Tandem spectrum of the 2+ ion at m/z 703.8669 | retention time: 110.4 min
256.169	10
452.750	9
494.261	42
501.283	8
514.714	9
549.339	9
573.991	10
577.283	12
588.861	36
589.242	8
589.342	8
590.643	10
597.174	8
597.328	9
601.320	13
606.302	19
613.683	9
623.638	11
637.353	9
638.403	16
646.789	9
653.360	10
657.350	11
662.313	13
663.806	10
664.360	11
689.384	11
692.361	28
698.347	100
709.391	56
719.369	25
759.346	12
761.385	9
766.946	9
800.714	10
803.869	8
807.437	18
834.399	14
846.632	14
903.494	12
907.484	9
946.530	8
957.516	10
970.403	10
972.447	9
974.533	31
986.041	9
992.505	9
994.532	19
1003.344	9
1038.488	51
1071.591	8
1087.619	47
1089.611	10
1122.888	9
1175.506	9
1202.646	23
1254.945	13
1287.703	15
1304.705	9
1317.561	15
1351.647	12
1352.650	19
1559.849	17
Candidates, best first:
1. LAALPENPPAIDW	99%
Protein match: ATP synthase peripheral stalk subunit d, mitochondrial (ATP5PD, O75947); Neutral mass: 1405.719 Da; Specificity: one end was not made by the enzyme
What each peak is: 698.347 = y6, 1038.488 = y9, 256.169 = b3, 709.391 = b7, 903.494 = b9, 974.533 = b10, 1087.619 = b11, 1202.646 = b12, 692.361 = b7-NH3, 957.516 = b10-NH3, 494.261 = int PPAID

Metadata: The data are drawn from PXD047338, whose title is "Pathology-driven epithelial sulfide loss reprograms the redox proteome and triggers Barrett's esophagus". The sample was taken from Homo sapiens. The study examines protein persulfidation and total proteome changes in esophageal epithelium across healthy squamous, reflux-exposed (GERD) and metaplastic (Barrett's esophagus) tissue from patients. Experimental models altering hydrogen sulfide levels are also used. Sample details: material: esophageal biopsy. enzyme=trypsin. Instrument of acquisition: timsTOF Pro 2.